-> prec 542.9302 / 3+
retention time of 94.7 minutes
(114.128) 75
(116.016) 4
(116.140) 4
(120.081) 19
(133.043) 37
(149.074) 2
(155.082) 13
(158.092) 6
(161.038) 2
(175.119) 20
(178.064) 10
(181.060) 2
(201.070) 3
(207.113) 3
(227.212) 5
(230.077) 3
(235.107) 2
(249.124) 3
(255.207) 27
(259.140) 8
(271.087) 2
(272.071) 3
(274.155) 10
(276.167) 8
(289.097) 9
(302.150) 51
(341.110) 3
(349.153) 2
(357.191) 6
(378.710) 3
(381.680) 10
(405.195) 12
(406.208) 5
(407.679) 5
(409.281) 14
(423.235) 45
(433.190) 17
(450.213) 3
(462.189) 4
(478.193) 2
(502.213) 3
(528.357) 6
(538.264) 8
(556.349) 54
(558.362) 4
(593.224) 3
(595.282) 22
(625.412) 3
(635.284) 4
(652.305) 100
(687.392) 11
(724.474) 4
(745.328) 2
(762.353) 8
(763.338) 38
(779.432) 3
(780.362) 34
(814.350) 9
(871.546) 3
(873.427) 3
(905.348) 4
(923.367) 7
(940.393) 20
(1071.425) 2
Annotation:
114.128  a1
120.081  Imm-F
133.043  Imm-C(cam)
155.082  int(PG)
158.092  y1-NH3
175.119  y1
227.212  a2
230.077  int(GGD)
249.124  int(FT)
255.207  b2
259.140  y2-NH3
276.167  y2
289.097  int(C[Carbamidomethyl]Q)
302.150  int(PGF)
381.680  y7-H2O++
406.208  y3-NH3
409.281  b4
423.235  y3
433.190  int(PGFM)
462.189  y8-NH3++
528.357  a5
538.264  y4
556.349  b5
593.224  int(PGFMC[Carbamidomethyl])
595.282  y5
635.284  y6-NH3
652.305  y6
687.392  b6
762.353  y7-H2O
763.338  y7-NH3
780.362  y7
923.367  y8-NH3
940.393  y8
1071.425  y9
Best hit: [Dimethyl]-IIPGFMC[Carbamidomethyl]QGGDFTR
How sure: high, 90%
Chemical formula: C72H111N19O20S2 | Calculated monoisotopic mass: 1625.7694 Da | Explained intensity: 85% | Protein's organism: Mus musculus

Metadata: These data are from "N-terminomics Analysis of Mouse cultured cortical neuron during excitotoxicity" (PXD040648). Species sampled: Mus musculus. Recorded for this sample: strain: C57BL/6; material: primary cortical neurons (embryonic, 7 days in vitro); medium: neurobasal medium with B27; extract: N-terminal peptide enrichment (TAILS); fraction: fraction 2. The digesting enzyme was trypsin. Data were collected with HCD fragmentation on LTQ Orbitrap.